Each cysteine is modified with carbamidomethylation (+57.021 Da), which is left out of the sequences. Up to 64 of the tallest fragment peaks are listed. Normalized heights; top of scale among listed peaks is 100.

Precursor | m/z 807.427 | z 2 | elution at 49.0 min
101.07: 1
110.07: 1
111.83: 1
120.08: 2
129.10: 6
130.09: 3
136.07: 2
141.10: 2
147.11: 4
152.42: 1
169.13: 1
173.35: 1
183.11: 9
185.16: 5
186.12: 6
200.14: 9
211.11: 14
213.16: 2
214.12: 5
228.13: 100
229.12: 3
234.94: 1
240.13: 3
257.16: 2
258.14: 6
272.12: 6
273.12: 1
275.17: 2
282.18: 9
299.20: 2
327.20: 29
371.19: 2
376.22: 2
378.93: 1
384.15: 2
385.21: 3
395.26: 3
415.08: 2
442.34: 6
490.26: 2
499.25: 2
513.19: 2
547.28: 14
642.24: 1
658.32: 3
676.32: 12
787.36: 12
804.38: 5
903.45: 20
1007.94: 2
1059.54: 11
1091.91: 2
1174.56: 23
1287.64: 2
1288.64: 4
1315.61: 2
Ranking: {"LNVIDGVVQEGNTQK": "confident, 99%"}
Theoretical neutral mass: 1612.8420 Da
Intensity explained: 84%
Cleavages seen: 12 of 14
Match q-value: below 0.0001
Protein match: Tetratricopeptide repeat protein (HMPREF9195_00650, A0AA87NNT1)
Position in protein: 36-50
Residues the ladder does not order: L1-N2, G6-V7
Ion assignments:
- 147.11: y1
- 275.17: y2
- 376.22: y3
- 490.26: y4
- 547.28: y5
- 676.32: y6
- 804.38: y7
- 903.45: y8
- 1059.54: y10
- 1174.56: y11
- 1287.64: y12
- 228.13: b2
- 327.20: b3
- 129.10: y1-H2O
- 130.09: y1-NH3
- 257.16: y2-H2O
- 258.14: y2-NH3
- 658.32: y6-H2O
- 787.36: y7-NH3
- 211.11: b2-NH3
- 200.14: a2
- 299.20: a3
- 185.16: int. VI-CO
- 186.12: int. NV-CO
- 213.16: int. VI
- 214.12: int. NV
- 229.12: int. ID
- 272.12: int. DGV
- 273.12: int. GNT
- 371.19: int. DGVV
- 385.21: int. VIDG
- 101.07: imm. Q

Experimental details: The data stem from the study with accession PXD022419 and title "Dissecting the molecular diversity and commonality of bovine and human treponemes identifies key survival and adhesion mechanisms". Sample details: material: cell pellet. The sample was digested using trypsin. MS/MS acquired on Q Exactive.